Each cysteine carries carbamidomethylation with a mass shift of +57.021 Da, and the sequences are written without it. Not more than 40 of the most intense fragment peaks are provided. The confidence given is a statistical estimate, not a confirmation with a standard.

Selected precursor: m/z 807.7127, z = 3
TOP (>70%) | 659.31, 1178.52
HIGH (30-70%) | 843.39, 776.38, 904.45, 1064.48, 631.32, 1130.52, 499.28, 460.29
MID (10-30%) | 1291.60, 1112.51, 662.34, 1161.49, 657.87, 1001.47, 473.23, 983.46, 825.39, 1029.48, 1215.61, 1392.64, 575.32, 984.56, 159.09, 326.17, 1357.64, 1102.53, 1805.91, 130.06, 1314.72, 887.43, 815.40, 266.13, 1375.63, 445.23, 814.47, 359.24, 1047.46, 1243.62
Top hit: RGMGAWPSWTLNCQNSDTLAR (0.99)
Calculated mass: 2420.1114 Da
Mass error: +2.0 ppm
Bond coverage: 13 of 20
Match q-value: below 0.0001
Source protein: Lysozyme like 4 (LYZL4, A0A8D1GZ77)
Organism: Sus scrofa
Neutral mass: 2420.116 Da
Order taken from the database: R1-A5, P7-S8, L19-R21
Peak identities:
159.09 → imm. W
359.24 → y3+
445.23 → a5+
460.29 → y4+
473.23 → b5+
575.32 → y5+
631.32 → a6+
659.31 → b6+
662.34 → y6+
776.38 → y7+
815.40 → a8+
825.39 → b8-H2O+
843.39 → b8+
887.43 → y8-NH3+
904.45 → y8+
1001.47 → y17-H2O++
1029.48 → b9+
1047.46 → y9-NH3+
1064.48 → y9+
1102.53 → a10+
1112.51 → b10-H2O+
1130.52 → b10+
1161.49 → y10-NH3+
1178.52 → y10+
1215.61 → a11+
1243.62 → b11+
1291.60 → y11+
1357.64 → b12+
1375.63 → y12-NH3+
1392.64 → y12+

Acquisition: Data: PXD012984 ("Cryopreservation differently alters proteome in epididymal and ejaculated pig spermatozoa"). In terms of species, the sample is from Sus scrofa domesticus. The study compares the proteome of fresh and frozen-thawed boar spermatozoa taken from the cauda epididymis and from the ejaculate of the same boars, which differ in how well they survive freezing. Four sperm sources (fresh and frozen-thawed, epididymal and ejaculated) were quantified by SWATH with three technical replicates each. Recorded for this sample: material: spermatozoa. Protease for the digest: trypsin. MS/MS acquired on TripleTOF 5600.